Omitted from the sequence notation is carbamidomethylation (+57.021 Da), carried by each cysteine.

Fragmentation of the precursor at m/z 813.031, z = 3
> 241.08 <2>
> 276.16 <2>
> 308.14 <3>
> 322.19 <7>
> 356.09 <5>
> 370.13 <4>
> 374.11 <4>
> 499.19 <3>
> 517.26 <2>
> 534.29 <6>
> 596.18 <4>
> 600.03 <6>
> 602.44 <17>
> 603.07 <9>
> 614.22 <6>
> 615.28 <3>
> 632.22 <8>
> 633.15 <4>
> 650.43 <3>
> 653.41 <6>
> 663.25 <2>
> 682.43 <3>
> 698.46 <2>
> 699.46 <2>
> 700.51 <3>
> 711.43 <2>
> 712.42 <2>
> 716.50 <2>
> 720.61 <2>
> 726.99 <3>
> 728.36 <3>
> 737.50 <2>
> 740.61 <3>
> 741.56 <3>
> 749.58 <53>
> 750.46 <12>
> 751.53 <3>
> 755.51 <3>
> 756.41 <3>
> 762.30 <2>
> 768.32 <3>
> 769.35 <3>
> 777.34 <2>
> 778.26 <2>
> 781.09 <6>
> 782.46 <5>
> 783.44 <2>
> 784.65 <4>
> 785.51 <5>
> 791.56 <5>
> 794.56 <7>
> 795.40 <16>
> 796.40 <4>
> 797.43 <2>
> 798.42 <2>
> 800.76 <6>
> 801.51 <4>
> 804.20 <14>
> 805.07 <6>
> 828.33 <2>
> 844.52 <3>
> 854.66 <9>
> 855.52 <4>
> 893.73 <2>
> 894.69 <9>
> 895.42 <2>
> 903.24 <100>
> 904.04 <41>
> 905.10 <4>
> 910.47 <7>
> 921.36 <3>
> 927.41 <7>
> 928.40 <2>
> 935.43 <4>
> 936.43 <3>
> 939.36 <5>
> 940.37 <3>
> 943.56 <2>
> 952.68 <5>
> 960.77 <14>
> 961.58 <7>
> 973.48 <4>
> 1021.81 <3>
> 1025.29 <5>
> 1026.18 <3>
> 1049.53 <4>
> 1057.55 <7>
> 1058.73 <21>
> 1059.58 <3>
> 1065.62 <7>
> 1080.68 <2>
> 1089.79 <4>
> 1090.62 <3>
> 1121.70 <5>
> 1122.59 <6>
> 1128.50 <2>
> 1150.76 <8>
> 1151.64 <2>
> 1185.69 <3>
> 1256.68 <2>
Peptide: HGLSGSCEVKTCWWSQPDFR
Assignment confidence: high
Lower-ranked matches: none found
Matched intensity: 19%
Cleavages seen: 7 of 19
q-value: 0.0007
Observed mass: 2436.071 Da
Termini: one end was not made by the enzyme
Residues whose order the peaks leave open: H1-L3, S4-E8, K10-W13, S15-Q16, P17-D18, F19-R20
Assignments:
308.14 → b(3)
322.19 → y(2)
534.29 → y(4)
749.58 → y(6)
750.46 → y(6) isotope
828.33 → b(8)
927.41 → b(9)
928.40 → b(9) isotope
935.43 → y(7)
936.43 → y(7) isotope
1058.73 → b(18)++

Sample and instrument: Recorded for this sample: run type: standard; material: synthetic tryptic peptide pool. The instrument was Orbitrap Fusion ETD, and the fragmentation method was CID. MS2 resolution: low (0.5 m/z tolerance). These are synthetic peptides, not a digest.